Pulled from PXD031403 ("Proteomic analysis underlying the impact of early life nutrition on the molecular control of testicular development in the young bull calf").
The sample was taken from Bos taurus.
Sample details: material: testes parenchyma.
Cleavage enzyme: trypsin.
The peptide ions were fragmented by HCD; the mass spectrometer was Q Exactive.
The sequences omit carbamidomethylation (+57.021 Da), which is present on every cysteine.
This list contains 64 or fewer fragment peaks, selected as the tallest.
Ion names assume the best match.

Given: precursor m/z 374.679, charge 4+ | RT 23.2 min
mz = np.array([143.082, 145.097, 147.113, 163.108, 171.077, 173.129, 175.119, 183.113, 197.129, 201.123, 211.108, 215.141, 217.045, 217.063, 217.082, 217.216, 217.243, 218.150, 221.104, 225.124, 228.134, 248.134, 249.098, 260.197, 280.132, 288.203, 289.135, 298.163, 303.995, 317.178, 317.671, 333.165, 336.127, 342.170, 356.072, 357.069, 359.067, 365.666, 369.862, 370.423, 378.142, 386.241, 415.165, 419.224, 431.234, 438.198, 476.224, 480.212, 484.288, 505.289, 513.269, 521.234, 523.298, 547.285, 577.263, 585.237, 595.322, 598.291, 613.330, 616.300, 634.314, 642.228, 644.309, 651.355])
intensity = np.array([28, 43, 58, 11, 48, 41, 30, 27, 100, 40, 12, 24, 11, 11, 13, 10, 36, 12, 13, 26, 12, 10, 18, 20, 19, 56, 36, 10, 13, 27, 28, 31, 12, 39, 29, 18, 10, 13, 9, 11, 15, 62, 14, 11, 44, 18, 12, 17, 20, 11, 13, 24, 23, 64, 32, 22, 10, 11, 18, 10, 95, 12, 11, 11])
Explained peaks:
  147.11 y_1
  260.20 y_2
  298.16 y_5-H2O++
  370.42 precursor-NH3++++
  378.14 b_3-NH3
  419.22 y_7-NH3++
  484.29 y_4
  595.32 y_5-H2O
  613.33 y_5
  642.23 b_5
Match: QEHCSQLESHLK, 90%
Modified residues: only the fixed ones
Formula: C61H98N20O22S
Calculated mass: 1494.6885 Da
Bonds covered: 5 of 11
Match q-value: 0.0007
Protein match: Early endosome antigen 1 (EEA1, A0AAA9T7M1)
Order taken from the database: Q1-S5, Q6-L7, S9-H10